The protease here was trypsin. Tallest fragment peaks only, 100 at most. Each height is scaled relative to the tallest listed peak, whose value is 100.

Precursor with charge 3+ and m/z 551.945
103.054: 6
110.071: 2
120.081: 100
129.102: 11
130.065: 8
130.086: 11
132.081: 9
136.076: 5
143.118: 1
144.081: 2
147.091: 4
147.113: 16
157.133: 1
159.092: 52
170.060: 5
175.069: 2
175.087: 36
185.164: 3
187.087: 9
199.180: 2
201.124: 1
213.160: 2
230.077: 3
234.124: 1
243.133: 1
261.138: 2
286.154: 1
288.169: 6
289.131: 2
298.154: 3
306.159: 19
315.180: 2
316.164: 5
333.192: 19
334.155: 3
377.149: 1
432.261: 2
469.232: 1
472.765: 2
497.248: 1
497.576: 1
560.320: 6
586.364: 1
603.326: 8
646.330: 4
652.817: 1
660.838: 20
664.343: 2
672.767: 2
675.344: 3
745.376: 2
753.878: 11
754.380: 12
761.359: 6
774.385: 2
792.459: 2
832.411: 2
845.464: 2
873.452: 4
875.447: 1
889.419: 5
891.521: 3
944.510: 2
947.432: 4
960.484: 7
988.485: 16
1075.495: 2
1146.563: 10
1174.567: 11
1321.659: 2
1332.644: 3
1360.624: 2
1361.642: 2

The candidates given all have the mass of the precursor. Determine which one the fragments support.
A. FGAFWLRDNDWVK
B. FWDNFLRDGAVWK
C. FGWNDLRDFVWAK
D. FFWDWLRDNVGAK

Answer: B, FWDNFLRDGAVWK. Matches among the b and y ions: 4 for A, 10 for B, 3 for C and 2 for D.

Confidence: 0.99
Peak annotations: 120.08: imm. F | 129.10: y1-H2O+ | 130.09: y1-NH3+ | 147.11: y1+ | 159.09: imm. W | 230.08: internal DN | 286.15: internal VW | 306.16: a2+ | 315.18: y2-H2O+ | 316.16: y2-NH3+ | 333.19: y2+ | 334.16: b2+ | 432.26: y3+ | 472.77: y8++ | 560.32: y5+ | 603.33: y10++ | 660.84: y11++ | 675.34: y6+ | 753.88: y12++ | 754.38: y12++ isotope